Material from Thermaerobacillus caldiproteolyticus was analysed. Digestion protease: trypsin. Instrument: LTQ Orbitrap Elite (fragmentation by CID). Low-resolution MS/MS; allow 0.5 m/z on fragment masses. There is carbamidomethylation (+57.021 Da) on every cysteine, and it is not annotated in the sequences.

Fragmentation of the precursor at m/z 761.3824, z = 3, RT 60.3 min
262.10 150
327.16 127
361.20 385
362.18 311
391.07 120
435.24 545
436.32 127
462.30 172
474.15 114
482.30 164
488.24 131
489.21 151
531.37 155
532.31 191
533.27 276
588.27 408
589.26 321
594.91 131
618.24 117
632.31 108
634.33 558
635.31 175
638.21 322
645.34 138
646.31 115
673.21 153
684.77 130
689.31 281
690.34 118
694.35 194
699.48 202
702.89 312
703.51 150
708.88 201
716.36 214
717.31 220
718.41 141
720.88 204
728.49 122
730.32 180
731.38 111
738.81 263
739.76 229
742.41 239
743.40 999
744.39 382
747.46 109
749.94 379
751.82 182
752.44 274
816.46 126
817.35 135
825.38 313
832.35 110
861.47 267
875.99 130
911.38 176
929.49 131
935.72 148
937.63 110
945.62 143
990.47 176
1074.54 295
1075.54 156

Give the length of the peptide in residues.
Residue count: 21.

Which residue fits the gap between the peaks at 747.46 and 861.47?
Observed difference: 114.01. Matching residue: asparagine (N). Residue mass: 114.04.

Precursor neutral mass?
That works out to 2281.125 Da: (m/z − 1.00728) × 3.

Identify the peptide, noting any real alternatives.
LEHTINNLGATQENLTAAESR
ID confidence: confident, 99%
Other possibilities: none

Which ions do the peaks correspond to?
* 262.10 = y2
* 391.07 = y3
* 462.30 = y4
* 533.27 = y5
* 634.33 = y6
* 747.46 = y7
* 861.47 = y8
* 990.47 = y9
* 532.31 = b10++
* 825.38 = b15++
* 635.31 = y6 iso1

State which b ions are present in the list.
b10 and b15.